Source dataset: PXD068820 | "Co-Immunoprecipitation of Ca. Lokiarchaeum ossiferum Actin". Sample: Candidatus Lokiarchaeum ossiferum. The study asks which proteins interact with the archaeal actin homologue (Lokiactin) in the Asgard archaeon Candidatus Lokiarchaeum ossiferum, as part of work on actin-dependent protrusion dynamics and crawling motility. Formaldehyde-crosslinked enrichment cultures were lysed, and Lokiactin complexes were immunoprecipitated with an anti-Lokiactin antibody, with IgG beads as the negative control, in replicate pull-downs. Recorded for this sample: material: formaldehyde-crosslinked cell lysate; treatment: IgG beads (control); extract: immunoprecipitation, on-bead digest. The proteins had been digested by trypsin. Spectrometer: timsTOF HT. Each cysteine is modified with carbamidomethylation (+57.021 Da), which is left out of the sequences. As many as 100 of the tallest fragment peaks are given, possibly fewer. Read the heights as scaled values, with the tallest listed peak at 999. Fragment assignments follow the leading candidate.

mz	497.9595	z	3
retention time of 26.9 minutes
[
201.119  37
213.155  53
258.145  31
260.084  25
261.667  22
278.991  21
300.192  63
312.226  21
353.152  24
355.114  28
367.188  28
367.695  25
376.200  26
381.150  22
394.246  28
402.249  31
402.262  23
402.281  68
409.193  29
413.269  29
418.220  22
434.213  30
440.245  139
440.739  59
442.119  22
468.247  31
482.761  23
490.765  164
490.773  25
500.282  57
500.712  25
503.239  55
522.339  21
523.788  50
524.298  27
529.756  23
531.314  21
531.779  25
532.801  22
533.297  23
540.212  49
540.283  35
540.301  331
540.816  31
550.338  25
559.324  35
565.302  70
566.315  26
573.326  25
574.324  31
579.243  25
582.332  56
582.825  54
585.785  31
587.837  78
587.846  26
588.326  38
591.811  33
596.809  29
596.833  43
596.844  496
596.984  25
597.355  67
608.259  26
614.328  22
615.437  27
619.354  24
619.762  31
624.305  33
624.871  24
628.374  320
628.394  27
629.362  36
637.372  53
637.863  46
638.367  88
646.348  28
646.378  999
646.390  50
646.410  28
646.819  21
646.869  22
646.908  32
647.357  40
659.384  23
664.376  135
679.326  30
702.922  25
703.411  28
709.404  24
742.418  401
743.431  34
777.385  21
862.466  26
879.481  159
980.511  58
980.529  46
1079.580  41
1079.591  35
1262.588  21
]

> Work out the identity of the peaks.
402.281 -> y3 +VRK; 628.374 -> y5 +PE; 742.418 -> y6 +N; 879.481 -> y7 +H; 440.245 -> y7^2; 980.529 -> y8 +T; 490.765 -> y8^2; 1079.591 -> y9 +V; 540.301 -> y9^2; 596.844 -> y10^2 +I; 646.378 -> y11^2 +V; 702.922 -> y12^2 +I; 201.119 -> b2 +SI; 300.192 -> b3 +V; 413.269 -> b4 +I; 862.466 -> y7-17; 531.779 -> y9-17^2; 587.837 -> y10-18^2; 588.326 -> y10-17^2; 637.372 -> y11-18^2; 637.863 -> y11-17^2; 664.376 -> b12-18^2; 312.226 -> internal-VIV

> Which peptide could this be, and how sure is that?
SIVIVTHNPEVRK
Chance of being right: 0.99

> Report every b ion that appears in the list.
b2, b3 and b4.

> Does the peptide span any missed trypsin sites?
Count: 1. Location: after R12.

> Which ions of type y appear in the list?
y3, y5, y6, y7, y8, y9, y10, y11 and y12.